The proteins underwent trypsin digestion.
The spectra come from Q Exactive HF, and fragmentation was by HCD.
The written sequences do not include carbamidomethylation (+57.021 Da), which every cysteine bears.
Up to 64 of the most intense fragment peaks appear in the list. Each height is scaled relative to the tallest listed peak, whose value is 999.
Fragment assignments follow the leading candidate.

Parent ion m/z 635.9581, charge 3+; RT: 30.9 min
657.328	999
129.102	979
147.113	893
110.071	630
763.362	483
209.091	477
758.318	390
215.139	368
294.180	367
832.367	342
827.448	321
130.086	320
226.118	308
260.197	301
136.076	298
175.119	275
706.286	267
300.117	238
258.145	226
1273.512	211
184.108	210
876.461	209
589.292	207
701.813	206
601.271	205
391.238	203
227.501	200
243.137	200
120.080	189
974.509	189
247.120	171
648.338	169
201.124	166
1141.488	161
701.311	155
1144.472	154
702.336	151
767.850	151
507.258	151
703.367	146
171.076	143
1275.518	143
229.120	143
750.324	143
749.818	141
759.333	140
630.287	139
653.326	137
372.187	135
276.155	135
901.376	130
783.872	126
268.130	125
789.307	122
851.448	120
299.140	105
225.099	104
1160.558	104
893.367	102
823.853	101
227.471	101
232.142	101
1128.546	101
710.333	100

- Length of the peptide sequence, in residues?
  16 amino acid residues.

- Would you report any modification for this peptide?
  Negative.

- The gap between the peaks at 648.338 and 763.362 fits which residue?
  A gap of 115.024 fits aspartate (D), residue mass 115.027.

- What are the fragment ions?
  m/z 147.113: y1
m/z 260.197: y2
m/z 391.238: y3
m/z 648.338: y6
m/z 763.362: y7
m/z 876.461: y8
m/z 507.258: y9²⁺
m/z 1128.546: y10
m/z 710.333: y12²⁺
m/z 767.850: y13²⁺
m/z 832.367: y14²⁺
m/z 372.187: b3
m/z 893.367: b7
m/z 758.318: b13²⁺
m/z 823.853: b14²⁺
m/z 129.102: y1-H2O
m/z 130.086: y1-NH3
m/z 701.813: y12-NH3²⁺
m/z 759.333: y13-NH3²⁺
m/z 226.118: b2-NH3
m/z 299.140: b5-H2O²⁺
m/z 749.818: b13-NH3²⁺
m/z 630.287: precursor-NH3³⁺
m/z 201.124: int. LD-CO
m/z 229.120: int. LD
m/z 258.145: int. KE
m/z 110.071: Imm-H
m/z 136.076: Imm-Y
m/z 750.324: b13-NH3²⁺+i

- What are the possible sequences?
  NKEDQYDHLDAADMLK
Chance of being right: 99%

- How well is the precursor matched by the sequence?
  The calculated m/z equals 635.9598; accordingly, the error equals -2.6 ppm.